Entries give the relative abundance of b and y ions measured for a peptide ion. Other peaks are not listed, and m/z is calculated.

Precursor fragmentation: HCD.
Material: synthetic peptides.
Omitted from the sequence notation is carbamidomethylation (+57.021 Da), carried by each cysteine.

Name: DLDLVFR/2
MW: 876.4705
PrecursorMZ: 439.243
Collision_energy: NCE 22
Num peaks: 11
175.1190 30 y1
229.1183 260 b2
322.1874 140 y2
344.1452 200 b3
381.7291 20 y6 2+
421.2558 270 y3
457.2293 70 b4
534.3398 240 y4
556.2977 20 b5
649.3668 999 y5
762.4509 20 y6

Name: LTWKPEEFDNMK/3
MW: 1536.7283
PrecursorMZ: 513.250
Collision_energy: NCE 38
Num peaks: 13
147.1128 260 y1
215.1390 130 b2
278.1533 90 y2
392.1962 220 y3
505.2184 140 y8 2+
507.2231 190 y4
569.2659 150 y9 2+
654.2916 200 y5
712.8294 10 y11 2+
783.3342 190 y6
912.3768 120 y7
1009.4295 999 y8
1137.5245 80 y9

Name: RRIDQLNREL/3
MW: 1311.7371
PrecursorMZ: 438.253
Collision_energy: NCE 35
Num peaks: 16
132.1019 130 y1
157.1084 80 b2 2+
213.6504 10 b3 2+
271.1639 999 b4 2+
313.2095 20 b2
335.1932 110 b5 2+
391.7352 60 b6 2+
417.2456 50 y3
426.2935 20 b3
448.7567 120 b7 2+
531.2885 280 y4
541.3205 90 b4
644.3726 100 y5
772.4312 220 y6
887.4581 30 y7
1000.5422 10 y8